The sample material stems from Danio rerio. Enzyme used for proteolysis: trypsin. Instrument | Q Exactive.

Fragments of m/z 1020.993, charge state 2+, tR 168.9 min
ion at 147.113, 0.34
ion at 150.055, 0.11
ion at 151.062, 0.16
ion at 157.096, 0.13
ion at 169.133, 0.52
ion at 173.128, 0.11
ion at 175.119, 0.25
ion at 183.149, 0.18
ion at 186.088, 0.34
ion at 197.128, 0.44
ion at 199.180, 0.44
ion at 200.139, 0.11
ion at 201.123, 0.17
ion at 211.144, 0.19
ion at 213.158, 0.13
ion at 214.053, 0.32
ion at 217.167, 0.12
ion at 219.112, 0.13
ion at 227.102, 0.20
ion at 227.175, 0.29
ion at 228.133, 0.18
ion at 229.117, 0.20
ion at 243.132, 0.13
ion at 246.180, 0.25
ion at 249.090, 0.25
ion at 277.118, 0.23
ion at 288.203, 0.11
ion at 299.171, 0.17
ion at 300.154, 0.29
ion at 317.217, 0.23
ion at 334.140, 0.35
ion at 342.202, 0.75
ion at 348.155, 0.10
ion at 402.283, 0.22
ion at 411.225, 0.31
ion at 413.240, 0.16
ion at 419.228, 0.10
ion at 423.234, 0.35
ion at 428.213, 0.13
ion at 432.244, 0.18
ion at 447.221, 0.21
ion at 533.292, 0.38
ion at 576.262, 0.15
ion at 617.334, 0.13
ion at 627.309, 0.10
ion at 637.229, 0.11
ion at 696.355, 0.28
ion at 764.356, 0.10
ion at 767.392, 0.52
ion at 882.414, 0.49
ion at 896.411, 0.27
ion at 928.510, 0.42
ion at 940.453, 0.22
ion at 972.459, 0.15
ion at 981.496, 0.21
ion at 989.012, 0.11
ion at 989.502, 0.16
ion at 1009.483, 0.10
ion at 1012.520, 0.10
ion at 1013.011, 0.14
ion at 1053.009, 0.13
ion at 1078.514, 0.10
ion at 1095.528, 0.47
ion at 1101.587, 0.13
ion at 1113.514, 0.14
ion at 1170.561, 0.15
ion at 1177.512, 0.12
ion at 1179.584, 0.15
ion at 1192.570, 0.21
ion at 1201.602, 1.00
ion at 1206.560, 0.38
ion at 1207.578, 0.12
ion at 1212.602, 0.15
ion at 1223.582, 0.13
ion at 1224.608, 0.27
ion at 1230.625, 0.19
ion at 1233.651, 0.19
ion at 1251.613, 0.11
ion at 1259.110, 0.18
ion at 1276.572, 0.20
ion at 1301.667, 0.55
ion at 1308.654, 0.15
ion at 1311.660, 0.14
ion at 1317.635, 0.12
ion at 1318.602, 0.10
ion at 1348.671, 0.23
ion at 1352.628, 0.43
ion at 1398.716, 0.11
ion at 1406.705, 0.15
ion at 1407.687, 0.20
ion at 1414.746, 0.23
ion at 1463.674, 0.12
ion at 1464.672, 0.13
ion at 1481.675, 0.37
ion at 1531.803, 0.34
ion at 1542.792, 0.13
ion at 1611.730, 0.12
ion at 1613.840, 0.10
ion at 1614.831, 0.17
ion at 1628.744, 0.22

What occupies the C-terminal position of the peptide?
Lysine (K).

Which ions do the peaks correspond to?
147.113 (y1), 199.180 (a2), 227.175 (b2), 246.180 (y2), 300.154 (int. LDA), 317.217 (y3), 334.140 (int. DAF), 342.202 (b3), 348.155 (int. AFE), 413.240 (b4), 432.244 (y4), 447.221 (int. LDAF), 533.292 (y5), 696.355 (y6), 767.392 (y7), 882.414 (y8), 981.496 (y9), 1095.528 (y10), 1206.560 (y11-17), 1223.582 (y11), 1352.628 (y12), 1463.674 (y13-18), 1464.672 (y13-18 M+1), 1481.675 (y13), 1628.744 (y14)

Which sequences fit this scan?
LLDAFEEQNVDAYTDAVK (prob. 99%)

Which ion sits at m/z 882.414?
The peak at m/z 882.414 is assigned to y8, which represents the last 8 residues (DAYTDAVK), charge 1+.

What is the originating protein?
N-ethylmaleimide sensitive fusion protein attachment protein alpha (napab, Q7T2F5), residues 247 to 264.

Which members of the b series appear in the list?
b2, b3 and b4.